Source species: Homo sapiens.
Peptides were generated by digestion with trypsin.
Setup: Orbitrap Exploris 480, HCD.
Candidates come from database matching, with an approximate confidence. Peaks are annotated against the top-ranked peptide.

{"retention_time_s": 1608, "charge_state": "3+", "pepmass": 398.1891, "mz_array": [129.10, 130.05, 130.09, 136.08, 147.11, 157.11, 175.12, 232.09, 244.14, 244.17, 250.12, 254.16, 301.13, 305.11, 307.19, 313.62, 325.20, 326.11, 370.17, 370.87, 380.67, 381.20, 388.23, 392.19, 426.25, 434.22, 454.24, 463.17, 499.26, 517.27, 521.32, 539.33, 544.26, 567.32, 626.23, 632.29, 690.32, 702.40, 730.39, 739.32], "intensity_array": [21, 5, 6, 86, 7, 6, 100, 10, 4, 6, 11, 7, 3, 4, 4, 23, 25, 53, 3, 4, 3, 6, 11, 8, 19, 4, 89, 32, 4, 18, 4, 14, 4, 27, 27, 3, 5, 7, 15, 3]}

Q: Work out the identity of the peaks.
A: 175.12: y1 +R; 326.11: y2 +C[Trioxidation]; 463.17: y3 +H; 232.09: y3++; 626.23: y4 +Y; 313.62: y4++; 739.32: y5 +I; 370.17: y5++; 254.16: b2 +RP; 325.20: b3 +A; 454.24: b4 +E; 567.32: b5 +I; 730.39: b6 +Y; 434.22: b7++ +H; 157.11: y1-H2O; 305.11: y4-NH3++; 307.19: b3-H2O; 426.25: a4; 539.33: a5; 702.40: a6; 392.19: prec-H2O+++; 301.13: internal YH; 136.08: imm Y

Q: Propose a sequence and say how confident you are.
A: RPAEIYHC[Trioxidation]R 90%